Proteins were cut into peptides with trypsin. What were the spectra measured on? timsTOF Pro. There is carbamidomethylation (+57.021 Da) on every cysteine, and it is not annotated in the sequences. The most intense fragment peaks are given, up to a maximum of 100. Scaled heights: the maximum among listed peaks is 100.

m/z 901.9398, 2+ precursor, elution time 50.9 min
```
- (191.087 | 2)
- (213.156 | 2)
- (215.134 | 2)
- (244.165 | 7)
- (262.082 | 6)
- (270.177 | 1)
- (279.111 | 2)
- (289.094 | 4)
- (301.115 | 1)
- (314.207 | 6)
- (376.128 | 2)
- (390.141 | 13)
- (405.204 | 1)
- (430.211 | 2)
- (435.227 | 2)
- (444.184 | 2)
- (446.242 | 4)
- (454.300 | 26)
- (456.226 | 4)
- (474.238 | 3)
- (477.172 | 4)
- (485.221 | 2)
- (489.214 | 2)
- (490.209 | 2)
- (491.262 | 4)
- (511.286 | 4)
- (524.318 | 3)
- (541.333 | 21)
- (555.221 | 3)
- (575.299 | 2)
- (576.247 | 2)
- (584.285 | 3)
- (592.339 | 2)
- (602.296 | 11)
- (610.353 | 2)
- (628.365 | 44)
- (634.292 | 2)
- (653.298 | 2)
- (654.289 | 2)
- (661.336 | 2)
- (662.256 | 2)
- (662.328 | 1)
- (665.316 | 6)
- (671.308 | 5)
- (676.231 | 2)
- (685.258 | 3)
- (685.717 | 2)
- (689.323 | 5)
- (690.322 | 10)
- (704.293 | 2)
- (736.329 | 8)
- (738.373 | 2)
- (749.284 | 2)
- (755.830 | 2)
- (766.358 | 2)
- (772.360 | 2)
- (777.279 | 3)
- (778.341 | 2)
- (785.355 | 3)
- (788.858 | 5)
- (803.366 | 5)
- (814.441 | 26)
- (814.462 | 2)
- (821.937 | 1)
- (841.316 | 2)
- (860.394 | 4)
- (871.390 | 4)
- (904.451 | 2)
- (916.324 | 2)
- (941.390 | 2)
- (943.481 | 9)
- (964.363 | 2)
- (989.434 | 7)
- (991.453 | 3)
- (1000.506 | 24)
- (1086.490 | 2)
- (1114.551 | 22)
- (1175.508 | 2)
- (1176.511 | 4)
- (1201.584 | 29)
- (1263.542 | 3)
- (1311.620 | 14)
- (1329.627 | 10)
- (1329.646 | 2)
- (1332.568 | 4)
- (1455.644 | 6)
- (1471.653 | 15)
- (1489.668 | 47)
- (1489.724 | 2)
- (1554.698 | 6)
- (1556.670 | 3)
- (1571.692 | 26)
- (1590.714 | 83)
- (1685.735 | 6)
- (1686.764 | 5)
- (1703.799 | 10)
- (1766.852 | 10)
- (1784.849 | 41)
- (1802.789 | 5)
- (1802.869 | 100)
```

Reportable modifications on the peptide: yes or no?
No, nothing to report.

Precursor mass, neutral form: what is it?
The calculation (m/z − 1.00728) × 2 returns 1801.865 Da.

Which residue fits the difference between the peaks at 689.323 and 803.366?
Taking the difference yields 114.043, in agreement with asparagine (N), residue mass 114.043.

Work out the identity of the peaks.
213.156 (b2), 244.165 (y2), 289.094 (int. CQ), 301.115 (int. NGE), 314.207 (b3), 376.128 (int. CQS), 390.141 (int. TCQ), 446.242 (a4), 454.300 (y4), 456.226 (b4-18), 474.238 (b4), 477.172 (int. TCQS), 541.333 (y5), 584.285 (b5-18), 602.296 (b5), 610.353 (y6-18), 628.365 (y6), 661.336 (a6), 665.316 (y12(2+)), 671.308 (b6-18), 689.323 (b6), 736.329 (y13-18(2+)), 785.355 (b7-18), 803.366 (b7), 814.441 (y7), 860.394 (b8), 943.481 (y8), 989.434 (b9), 1000.506 (y9), 1114.551 (y10), 1175.508 (b10), 1201.584 (y11), 1311.620 (y12-18), 1329.646 (y12), 1471.653 (y13-18), 1489.668 (y13), 1590.714 (y14), 1686.764 (y15-17), 1703.799 (y15), 1802.869 (parent)

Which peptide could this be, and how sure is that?
VITCQSNGEWSSPLPK
Est. probability: 0.99